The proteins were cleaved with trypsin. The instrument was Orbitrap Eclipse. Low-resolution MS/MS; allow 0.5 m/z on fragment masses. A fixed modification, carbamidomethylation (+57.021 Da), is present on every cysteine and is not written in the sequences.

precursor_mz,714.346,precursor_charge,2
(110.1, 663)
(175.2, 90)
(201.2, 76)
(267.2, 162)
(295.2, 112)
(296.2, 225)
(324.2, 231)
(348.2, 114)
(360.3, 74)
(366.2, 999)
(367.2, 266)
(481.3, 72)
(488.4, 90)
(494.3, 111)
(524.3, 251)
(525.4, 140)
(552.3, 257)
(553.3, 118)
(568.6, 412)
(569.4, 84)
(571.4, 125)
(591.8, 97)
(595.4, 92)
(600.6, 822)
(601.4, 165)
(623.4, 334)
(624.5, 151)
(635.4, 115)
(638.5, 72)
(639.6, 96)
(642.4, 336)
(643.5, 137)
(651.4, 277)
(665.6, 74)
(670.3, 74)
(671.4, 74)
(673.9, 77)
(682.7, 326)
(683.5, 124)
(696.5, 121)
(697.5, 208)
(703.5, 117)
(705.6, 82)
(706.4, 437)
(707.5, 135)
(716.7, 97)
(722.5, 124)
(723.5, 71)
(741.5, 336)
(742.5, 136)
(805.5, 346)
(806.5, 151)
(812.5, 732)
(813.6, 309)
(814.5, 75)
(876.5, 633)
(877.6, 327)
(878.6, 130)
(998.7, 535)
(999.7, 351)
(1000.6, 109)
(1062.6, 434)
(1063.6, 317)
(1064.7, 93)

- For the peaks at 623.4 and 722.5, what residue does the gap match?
  The peaks are 99.1 apart, matching valine (V) with residue mass 99.1.

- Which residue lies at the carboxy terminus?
  R, that is, arginine.

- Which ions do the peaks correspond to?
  [(175.2, "y1 +R"), (360.3, "y3 +QG"), (488.4, "y4 +Q"), (635.4, "y5 +M[Oxidation]"), (706.4, "y6 +A"), (805.5, "y7 +V"), (876.5, "y8 +A"), (1062.6, "y9 +W"), (600.6, "y10²⁺ +H"), (366.2, "b3 +VEH"), (552.3, "b4 +W"), (623.4, "b5 +A"), (722.5, "b6 +V"), (348.2, "b3-H2O"), (201.2, "a2"), (524.3, "a4"), (595.4, "a5"), (705.6, "precursor-H2O²⁺"), (110.1, "imm(H)"), (367.2, "b3 13C"), (553.3, "b4 13C"), (624.5, "b5 13C"), (707.5, "y6 13C"), (723.5, "b6 13C"), (806.5, "y7 13C"), (877.6, "y8 13C"), (1063.6, "y9 13C")]

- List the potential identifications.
  VEHWAVAM[Oxidation]QQGR
Confidence: firm

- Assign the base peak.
  The identity of the m/z 366.2 peak is b3: the first 3 residues (VEH), charge 1+.